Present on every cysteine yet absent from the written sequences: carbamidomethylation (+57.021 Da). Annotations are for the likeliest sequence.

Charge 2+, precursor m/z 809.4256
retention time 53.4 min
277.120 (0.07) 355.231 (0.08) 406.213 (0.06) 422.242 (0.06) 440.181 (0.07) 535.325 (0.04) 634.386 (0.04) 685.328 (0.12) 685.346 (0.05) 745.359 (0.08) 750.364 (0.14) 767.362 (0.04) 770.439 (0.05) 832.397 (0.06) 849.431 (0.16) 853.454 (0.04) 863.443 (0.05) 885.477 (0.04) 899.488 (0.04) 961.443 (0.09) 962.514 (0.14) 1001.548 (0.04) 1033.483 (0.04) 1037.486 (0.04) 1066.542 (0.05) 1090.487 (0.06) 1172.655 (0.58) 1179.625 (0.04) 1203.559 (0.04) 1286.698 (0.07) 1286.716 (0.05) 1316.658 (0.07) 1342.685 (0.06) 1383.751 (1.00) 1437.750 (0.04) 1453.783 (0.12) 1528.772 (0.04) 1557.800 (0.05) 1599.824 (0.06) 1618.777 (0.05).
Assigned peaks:
y4 406.213
y7 +NMV 750.364
y8 +V 849.431
y9 +L 962.514
y11 +PL 1172.655
y12 +N 1286.698
y13 +P 1383.751
y14-NH3 1437.750
PNPL internal 422.242
PNPLL internal 535.325
Best candidate: YAPNPLLVNMVMAGK
Est. probability: 99%
Molecular formula: C73H120N18O19S2
Mass error: -3.2 ppm
Explained intensity: 57%
Cleavages seen: 7 of 14
Observed mass: 1616.837 Da
Order not fixed by the main ion series: Y1-A2, P5-L6, N9-V11, M12-K15
Apparently also in the isolation window: FEYLDVDSINKLY (2+), giving b2 277.120, b3 440.181, b6 767.362, y9 1066.542, y10 1179.625, y11 1342.685

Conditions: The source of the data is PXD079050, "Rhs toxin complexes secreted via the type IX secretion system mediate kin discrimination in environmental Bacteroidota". Sampled organism(s): Chryseobacterium nematophagum. Recorded for this sample: material: culture supernatant (secreted proteins); time: overnight culture; extract: TCA precipitation. Digestion was done with trypsin. Measured on timsTOF HT.